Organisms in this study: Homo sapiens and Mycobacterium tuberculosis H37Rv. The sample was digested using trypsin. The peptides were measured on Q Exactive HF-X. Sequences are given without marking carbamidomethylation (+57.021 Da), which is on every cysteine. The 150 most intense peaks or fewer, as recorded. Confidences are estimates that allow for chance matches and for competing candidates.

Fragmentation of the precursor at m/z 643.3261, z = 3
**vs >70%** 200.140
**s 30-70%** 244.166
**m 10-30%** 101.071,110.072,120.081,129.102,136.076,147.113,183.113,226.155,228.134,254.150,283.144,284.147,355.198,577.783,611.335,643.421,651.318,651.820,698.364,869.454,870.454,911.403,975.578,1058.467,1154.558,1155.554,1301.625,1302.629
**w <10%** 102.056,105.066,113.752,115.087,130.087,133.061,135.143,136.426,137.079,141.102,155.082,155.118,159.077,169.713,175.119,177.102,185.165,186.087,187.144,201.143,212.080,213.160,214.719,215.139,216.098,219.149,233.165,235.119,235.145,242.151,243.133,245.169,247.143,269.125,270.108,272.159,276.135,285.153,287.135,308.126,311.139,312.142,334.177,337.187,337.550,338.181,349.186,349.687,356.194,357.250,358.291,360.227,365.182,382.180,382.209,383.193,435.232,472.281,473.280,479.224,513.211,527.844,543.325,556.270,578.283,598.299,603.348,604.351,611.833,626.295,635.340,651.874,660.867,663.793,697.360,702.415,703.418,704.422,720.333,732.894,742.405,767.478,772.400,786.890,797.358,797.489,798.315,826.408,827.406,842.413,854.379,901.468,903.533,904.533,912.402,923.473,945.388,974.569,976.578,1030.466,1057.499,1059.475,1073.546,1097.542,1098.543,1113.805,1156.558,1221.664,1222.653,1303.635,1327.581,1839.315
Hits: {"NIQGTIFGGGNPHYDIPK": "99%"}
Modifications: none
Chemical formula: C87H130N24O26
Monoisotopic mass: 1926.9588 Da
Mass error: -1.2 ppm
Matched intensity: 54%
Bonds covered: 12 of 17
From protein: Alcohol dehydrogenase B (adhB, P9WQC7)
Taxon: Mycobacterium tuberculosis
Order not shown by the fragments: N1-I2, G4-I6, G9-N11
Identified fragments: imm. Q 101.071, imm. H 110.072, imm. F 120.081, y1-H2O 129.102, y1-NH3 130.087, imm. Y 136.076, imm. Y isotope 137.079, y1 147.113, int(GT) 159.077, int(QG) 186.087, int(TI-CO) 187.144, a2 200.140, a2 isotope 201.143, int(TI) 215.139, y2-H2O 226.155, b2 228.134, int(PH) 235.119, int(IQ) 242.151, y2 244.166, y2 isotope 245.169, int(GTI-H2O) 254.150, int(GNP) 269.125, int(GTI) 272.159, int(QGT) 287.135, b3-H2O 338.181, b3 356.194, y3 357.250, y7++ 435.232, y4 472.281, int(PHYD) 513.211, y11++ 577.783, y11++ isotope 578.283, int(PHYDI) 626.295, y5 635.340, y12++ 651.318, y12++ isotope 651.820, b14-NH3++ 720.333, y6 772.400, y15++ 786.890, y16-NH3++ 842.413, y7 869.454, y7 isotope 870.454, y10 1097.542, y11 1154.558, y11 isotope 1155.554, y11 2nd isotope 1156.558, y12 1301.625, y12 isotope 1302.629, y12 2nd isotope 1303.635